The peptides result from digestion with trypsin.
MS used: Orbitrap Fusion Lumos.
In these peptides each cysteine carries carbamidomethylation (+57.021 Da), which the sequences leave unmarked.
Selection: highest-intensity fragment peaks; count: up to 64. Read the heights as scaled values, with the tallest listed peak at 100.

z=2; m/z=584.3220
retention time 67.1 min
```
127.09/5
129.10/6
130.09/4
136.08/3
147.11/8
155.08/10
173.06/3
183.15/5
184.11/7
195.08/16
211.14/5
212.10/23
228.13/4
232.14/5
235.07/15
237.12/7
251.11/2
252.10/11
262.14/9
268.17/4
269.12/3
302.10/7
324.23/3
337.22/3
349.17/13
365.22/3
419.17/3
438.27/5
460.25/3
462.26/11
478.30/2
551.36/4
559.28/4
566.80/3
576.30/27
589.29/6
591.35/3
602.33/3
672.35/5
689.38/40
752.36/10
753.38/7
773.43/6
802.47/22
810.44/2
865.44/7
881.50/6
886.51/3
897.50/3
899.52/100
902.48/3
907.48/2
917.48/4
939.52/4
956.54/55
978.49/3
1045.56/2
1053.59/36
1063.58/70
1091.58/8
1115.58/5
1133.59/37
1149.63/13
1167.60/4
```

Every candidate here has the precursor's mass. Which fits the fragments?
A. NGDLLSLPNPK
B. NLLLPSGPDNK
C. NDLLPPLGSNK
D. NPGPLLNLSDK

Candidate D, NPGPLLNLSDK. Tally of matched b and y ions: 3 for A, 5 for B, 3 for C and 12 for D.

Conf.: firm, 99%
Peak labels: 147.11 y1, 262.14 y2, 349.17 y3, 462.26 y4, 576.30 y5, 689.38 y6, 802.47 y7, 899.52 y8, 956.54 y9, 1053.59 y10, 212.10 b2, 269.12 b3, 129.10 y1-H2O, 130.09 y1-NH3, 559.28 y5-NH3, 939.52 y9-NH3, 195.08 b2-NH3, 251.11 b3-H2O, 252.10 b3-NH3, 184.11 a2, 127.09 internal PG-CO, 155.08 internal PG, 183.15 internal PL-CO, 211.14 internal PL, 228.13 internal LN, 268.17 internal GPL, 324.23 internal PLL, 365.22 internal PGPL, 438.27 internal PLLN, 551.36 internal PLLNL
Likely co-fragmented peptide: DGELYELDGR, charge 2, m/z 583.77; its peaks: 173.06 b2, 232.14 y2, 302.10 b3, 460.25 y4, 589.29 y5, 752.36 y6, 865.44 y7